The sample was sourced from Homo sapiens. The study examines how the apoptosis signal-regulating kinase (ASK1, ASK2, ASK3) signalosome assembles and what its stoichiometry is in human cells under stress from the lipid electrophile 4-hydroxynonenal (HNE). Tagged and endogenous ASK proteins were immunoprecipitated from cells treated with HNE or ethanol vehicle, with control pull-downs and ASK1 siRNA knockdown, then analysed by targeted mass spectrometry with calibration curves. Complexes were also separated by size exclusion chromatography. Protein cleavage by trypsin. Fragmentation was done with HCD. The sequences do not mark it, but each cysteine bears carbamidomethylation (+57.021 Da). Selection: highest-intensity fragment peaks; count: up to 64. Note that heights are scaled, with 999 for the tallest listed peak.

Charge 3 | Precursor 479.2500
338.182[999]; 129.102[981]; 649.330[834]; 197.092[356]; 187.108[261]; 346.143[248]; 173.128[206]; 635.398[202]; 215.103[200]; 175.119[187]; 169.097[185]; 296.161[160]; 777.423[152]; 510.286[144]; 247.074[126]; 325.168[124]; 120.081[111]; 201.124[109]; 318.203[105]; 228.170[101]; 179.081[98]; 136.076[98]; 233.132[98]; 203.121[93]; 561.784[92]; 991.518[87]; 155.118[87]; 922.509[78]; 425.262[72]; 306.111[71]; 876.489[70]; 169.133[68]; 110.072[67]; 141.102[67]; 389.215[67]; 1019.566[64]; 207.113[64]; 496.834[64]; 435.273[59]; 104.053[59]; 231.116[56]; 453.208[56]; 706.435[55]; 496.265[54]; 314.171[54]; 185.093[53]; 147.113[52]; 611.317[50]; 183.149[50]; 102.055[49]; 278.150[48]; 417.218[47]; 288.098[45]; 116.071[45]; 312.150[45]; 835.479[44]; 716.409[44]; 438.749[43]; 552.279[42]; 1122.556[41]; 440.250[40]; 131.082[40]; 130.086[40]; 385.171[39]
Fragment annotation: y1+ 175.119, y2+ 338.182, y3+ 453.208, y4+ 552.279, y5+ 649.330, y5++ 325.168, y6+ 777.423, y6++ 389.215, y7+ 876.489, y7++ 438.749, y8+ 991.518, y8++ 496.265, y9+ 1122.556, y9++ 561.784, y10++ 611.317, b2+ 215.103, b3+ 314.171, b2-H2O+ 197.092, b3-H2O+ 296.161, a2+ 187.108, internal-TV-CO 173.128, internal-TV 201.124, internal-VM-CO 203.121, internal-VK 228.170, internal-VM 231.116, internal-MD 247.074, internal-VMD 346.143, internal-DVKP 440.250, imm(M) 104.053, imm(Y) 136.076
Peptide: [+42.0106]-ATVMDVKPVDYR
Certainty: 0.99
Modifications: acetylation on the N-terminus
Molecular formula: C63H102N16O20S
Precursor error: +7.3 ppm
Cleavages seen: 10 of 11
Protein match: Replication protein A 70 kDa DNA-binding subunit (RPA1, P27694)
Protein positions: 589-600
Order not shown by the fragments: A1-T2